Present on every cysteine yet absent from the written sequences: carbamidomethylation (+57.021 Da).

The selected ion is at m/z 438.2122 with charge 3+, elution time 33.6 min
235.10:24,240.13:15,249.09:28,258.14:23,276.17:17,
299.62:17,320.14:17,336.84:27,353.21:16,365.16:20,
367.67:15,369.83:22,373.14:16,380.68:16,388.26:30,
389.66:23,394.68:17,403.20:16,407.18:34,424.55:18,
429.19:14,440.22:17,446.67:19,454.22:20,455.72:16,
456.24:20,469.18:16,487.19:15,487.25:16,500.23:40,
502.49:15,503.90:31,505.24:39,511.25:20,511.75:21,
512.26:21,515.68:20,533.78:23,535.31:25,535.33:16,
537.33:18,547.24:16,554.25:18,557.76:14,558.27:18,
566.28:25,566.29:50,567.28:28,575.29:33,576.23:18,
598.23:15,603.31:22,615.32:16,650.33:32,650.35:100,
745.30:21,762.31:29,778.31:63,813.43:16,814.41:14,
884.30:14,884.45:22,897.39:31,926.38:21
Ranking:
1. YQHAYDFLQK: 0.99
Mass error: -7.6 ppm
Intensity explained: 29%
Cleavages seen: 6 of 9
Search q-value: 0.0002
Measured neutral mass: 1311.615 Da
Order not shown by the fragments: Q2-H3, L8-K10
Interpreted peaks: 650.35 is y5, 778.31 is b6, 566.29 is y9-18(2+), 500.23 is b4, 575.29 is y9(2+), 388.26 is y3, 258.14 is y2-17, 389.66 is b6(2+), 884.45 is y7, 535.33 is y4, 487.19 is HAYD internal, 429.19 is b3

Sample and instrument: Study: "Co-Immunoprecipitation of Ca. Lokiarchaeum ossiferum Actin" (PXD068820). The sample was sourced from Candidatus Lokiarchaeum ossiferum. Experimental condition: material: formaldehyde-crosslinked cell lysate; treatment: IgG beads (control); extract: immunoprecipitation, on-bead digest. Proteolysis: trypsin. Data acquired on timsTOF HT.